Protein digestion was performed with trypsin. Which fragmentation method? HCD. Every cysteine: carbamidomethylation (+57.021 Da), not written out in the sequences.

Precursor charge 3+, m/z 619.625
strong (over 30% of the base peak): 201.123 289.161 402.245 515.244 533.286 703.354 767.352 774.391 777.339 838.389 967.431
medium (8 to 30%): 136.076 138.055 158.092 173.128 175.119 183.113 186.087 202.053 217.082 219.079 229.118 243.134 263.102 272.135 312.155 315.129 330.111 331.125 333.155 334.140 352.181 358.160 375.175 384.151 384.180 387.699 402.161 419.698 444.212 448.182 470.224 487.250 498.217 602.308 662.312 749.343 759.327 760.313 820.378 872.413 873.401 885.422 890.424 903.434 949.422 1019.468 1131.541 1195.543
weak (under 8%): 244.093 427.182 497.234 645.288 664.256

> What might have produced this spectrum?
#1 LSENAFDLEAM(+15.99)SMLNR [99%]

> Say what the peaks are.
158.092 y1-NH3+
173.128 a2+
175.119 y1+
183.113 b2-H2O+
186.087 internal-NA
201.123 b2+
217.082 internal-SE
219.079 internal-AM(+15.99)
229.118 internal-DL
243.134 internal-LE
244.093 internal-EN
263.102 internal-FD
272.135 y2-NH3+
289.161 y2+
312.155 b3-H2O+
315.129 internal-ENA
331.125 internal-SEN
333.155 internal-NAF
334.140 internal-AFD
352.181 y6-CH4SO++
358.160 internal-DLE
375.175 y6-H2O++
384.180 y6++
387.699 y7-CH4SO++
402.161 internal-SENA
402.245 y3+
419.698 y7++
427.182 b4-NH3+
444.212 b4+
448.182 internal-NAFD
487.250 a5+
497.234 b5-H2O+
498.217 b5-NH3+
515.244 b5+
533.286 y4+
602.308 y5-H2O+
645.288 b6-NH3+
662.312 b6+
703.354 y6-CH4SO+
749.343 y6-H2O+
759.327 b7-H2O+
760.313 b7-NH3+
767.352 y6+
774.391 y7-CH4SO+
777.339 b7+
820.378 y7-H2O+
838.389 y7+
872.413 b8-H2O+
873.401 b8-NH3+
890.424 b8+
903.434 y8-CH4SO+
949.422 y8-H2O+
967.431 y8+
1019.468 b9+
1131.541 y10-CH4SO+
1195.543 y10+

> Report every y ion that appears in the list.
y1, y2, y3, y4, y6, y7, y8 and y10.

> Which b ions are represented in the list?
b2, b4, b5, b6, b7, b8 and b9.